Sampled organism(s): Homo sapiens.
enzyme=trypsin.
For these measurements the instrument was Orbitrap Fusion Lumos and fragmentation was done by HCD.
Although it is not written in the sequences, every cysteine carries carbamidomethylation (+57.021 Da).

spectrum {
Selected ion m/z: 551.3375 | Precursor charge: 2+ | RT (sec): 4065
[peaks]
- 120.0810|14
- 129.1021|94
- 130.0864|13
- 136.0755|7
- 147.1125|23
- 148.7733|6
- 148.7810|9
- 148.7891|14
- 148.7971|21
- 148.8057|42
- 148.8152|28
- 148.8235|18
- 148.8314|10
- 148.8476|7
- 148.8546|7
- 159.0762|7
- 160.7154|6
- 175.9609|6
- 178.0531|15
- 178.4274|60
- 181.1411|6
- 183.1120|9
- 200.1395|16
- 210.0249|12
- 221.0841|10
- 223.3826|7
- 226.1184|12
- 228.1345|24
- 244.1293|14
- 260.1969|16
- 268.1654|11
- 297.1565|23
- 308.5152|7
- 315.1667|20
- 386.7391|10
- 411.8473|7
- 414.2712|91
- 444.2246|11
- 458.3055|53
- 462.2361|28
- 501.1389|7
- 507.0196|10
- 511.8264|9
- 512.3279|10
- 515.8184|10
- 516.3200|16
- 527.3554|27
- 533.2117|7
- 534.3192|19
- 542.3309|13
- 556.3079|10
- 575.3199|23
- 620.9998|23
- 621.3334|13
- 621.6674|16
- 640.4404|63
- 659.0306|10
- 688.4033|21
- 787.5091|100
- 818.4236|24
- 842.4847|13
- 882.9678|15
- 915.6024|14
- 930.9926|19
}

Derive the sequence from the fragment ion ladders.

The precursor at m/z 551.3375, charge 2+, has a neutral mass of 1100.660 Da.

Take water plus a proton (19.018) as the start and read the y series from the C-terminus:
y1 147.1125: +128.0947 = K
y2 260.1969: +113.0844 = L/I
y4 414.2712: +154.0743 = a gap that may be G + P (this step gives no order)
y5 527.3554: +113.0842 = L/I
y6 640.4404: +113.0850 = L/I
y7 787.5091: +147.0687 = F
y8 915.6024: +128.0933 = K
Subtracting the last y ion from MH+: 186.07 = a gap that may be W, or A + D, or E + G (this step gives no order)

b ladder from the N-terminus, baseline proton = 1.007:
b(n) 315.1667: +314.1594 = a gap that may be K + W (this step gives no order)
b(n) 462.2361: +147.0694 = F
b(n) 575.3199: +113.0838 = L/I
b(n) 688.4033: +113.0834 = L/I
b(n) 842.4847: +154.0814 = a gap that may be G + P (this step gives no order)
(MH+ - H2O) less the final b ion: 241.17 = a gap that may be K + L/I (this step gives no order)

From these steps alone: {186.07}KFLL{154.0814}LK. Each L may be isoleucine.

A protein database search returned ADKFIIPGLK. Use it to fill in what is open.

AD accounts for the 186.07 gap (calc. 186.064).
PG accounts for the 154.0814 gap (calc. 154.074).
The peptide's calculated mass is 1100.659 Da.

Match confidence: confident, 99%
Peak annotations: 120.0810 F immonium, 129.1021 y1-H2O, 130.0864 y1-NH3, 147.1125 y1, 159.0762 a2, 244.1293 int(DK), 260.1969 y2, 268.1654 int(IPG), 297.1565 b3-H2O, 315.1667 b3, 414.2712 y4, 444.2246 b4-H2O, 458.3055 y8^2, 462.2361 b4, 515.8184 y9^2, 527.3554 y5, 542.3309 precursor-H2O^2, 575.3199 b5, 640.4404 y6, 688.4033 b6, 787.5091 y7, 842.4847 b8, 915.6024 y8